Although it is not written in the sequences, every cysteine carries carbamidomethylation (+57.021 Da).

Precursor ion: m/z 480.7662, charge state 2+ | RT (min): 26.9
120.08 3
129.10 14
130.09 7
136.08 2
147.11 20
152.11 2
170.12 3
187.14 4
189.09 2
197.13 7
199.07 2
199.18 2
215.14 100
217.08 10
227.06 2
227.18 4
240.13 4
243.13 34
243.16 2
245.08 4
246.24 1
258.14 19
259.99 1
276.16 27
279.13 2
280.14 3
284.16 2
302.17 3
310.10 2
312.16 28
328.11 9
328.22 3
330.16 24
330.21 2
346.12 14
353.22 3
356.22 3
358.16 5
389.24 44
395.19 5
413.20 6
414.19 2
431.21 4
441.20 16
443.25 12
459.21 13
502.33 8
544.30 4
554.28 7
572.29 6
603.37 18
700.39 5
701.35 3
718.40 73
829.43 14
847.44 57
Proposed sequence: LEDTILEK
ID confidence: confident, 99%
Modified residues: none
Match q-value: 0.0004
From protein: Bark storage A (OLEA9_A058884, A0A8S0S074)
Residues whose order the peaks leave open: none
Explained peaks:
120.08 3 "unknown"
129.10 14 "y1-H2O"
130.09 7 "y1-NH3"
136.08 2 "unknown"
147.11 20 "y1"
152.11 2 "unknown"
170.12 3 "unknown"
187.14 4 "unknown"
189.09 2 "internal DT-CO"
197.13 7 "unknown"
199.07 2 "internal DT-H2O"
199.18 2 "internal IL-CO"
215.14 100 "a2"
217.08 10 "internal DT"
227.06 2 "internal ED-H2O"
227.18 4 "internal IL"
240.13 4 "unknown"
243.13 34 "b2"
243.16 2 "unknown"
245.08 4 "internal ED"
246.24 1 "unknown"
258.14 19 "y2-H2O"
259.99 1 "unknown"
276.16 27 "y2"
279.13 2 "unknown"
280.14 3 "unknown"
284.16 2 "unknown"
302.17 3 "unknown"
310.10 2 "unknown"
312.16 28 "unknown"
328.11 9 "internal EDT-H2O"
328.22 3 "internal TIL"
330.16 24 "a3"
330.21 2 "unknown"
346.12 14 "internal EDT"
353.22 3 "unknown"
356.22 3 "internal ILE"
358.16 5 "b3"
389.24 44 "y3"
395.19 5 "unknown"
413.20 6 "unknown"
414.19 2 "unknown"
431.21 4 "a4"
441.20 16 "b4-H2O"
443.25 12 "internal DTIL"
459.21 13 "b4"
502.33 8 "y4"
544.30 4 "a5"
554.28 7 "b5-H2O"
572.29 6 "b5"
603.37 18 "y5"
700.39 5 "y6-H2O"
701.35 3 "unknown"
718.40 73 "y6"
829.43 14 "y7-H2O"
847.44 57 "y7"

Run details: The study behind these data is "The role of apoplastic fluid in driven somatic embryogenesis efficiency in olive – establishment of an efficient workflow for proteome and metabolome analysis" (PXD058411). Species sampled: Olea europaea subsp. europaea. The sample: strain: cultivar Galega vulgar, embryogenic line; material: conditioned culture medium (secretome). The enzyme used for digestion was trypsin. Instrument of acquisition: Orbitrap Exploris 240.